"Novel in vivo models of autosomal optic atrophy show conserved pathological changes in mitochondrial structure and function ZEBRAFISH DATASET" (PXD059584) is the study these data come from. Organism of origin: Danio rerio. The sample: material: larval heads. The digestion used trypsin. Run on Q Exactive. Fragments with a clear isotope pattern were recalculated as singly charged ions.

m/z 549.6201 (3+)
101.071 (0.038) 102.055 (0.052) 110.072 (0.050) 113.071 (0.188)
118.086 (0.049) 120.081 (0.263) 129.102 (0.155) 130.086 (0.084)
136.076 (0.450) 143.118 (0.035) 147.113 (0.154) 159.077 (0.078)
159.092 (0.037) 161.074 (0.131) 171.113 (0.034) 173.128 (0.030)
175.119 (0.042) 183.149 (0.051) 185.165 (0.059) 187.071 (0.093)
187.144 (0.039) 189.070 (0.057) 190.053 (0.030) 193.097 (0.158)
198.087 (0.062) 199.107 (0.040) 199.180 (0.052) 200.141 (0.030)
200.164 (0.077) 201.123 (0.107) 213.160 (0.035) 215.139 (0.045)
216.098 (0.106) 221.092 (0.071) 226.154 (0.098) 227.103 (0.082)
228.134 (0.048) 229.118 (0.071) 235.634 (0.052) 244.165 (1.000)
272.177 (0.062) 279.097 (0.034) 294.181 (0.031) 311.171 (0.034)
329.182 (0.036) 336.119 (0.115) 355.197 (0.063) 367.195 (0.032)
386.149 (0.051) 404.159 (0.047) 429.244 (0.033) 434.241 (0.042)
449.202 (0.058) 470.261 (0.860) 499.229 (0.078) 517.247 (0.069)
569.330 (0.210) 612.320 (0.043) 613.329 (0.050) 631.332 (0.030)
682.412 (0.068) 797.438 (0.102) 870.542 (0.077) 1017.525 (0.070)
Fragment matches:
y1 +K 147.113
y2 +P 244.165
y4 +PE 470.261
y4²⁺ 235.634
y5 +V 569.330
y6 +L 682.412
y7 +D 797.438
y9 +GY 1017.525
b2 +GM 189.070
b4 +NT 404.159
b5 +L 517.247
y1-H2O 129.102
y1-NH3 130.086
y2-H2O 226.154
y3-H2O 355.197
b4-H2O 386.149
b5-H2O 499.229
b6-H2O 612.320
a2 161.074
int(IG-CO) 143.118
int(IG) 171.113
int(LV-CO) 185.165
int(TL-CO) 187.144
int(GY-CO) 193.097
int(NT-H2O) 198.087
int(PE-CO) 199.107
int(DL-CO) 201.123
int(LV) 213.160
int(TL) 215.139
int(NT) 216.098
int(GY) 221.092
int(PE) 227.103
int(DL) 229.118
int(YD) 279.097
int(NTL-H2O) 311.171
int(NTL) 329.182
int(GYD) 336.119
int(IGYD) 449.202
imm. E 102.055
imm. Y 136.076
Proposed peptide: GMNTLIGYDLVPEPK (0.99)
Modified residues: none
Elemental formula: C74H119N17O23S
Calculated mass: 1645.8385 Da
Explained intensity: 77%
Backbone bonds with an ion: 10 of 14
Neutral mass: 1645.838 Da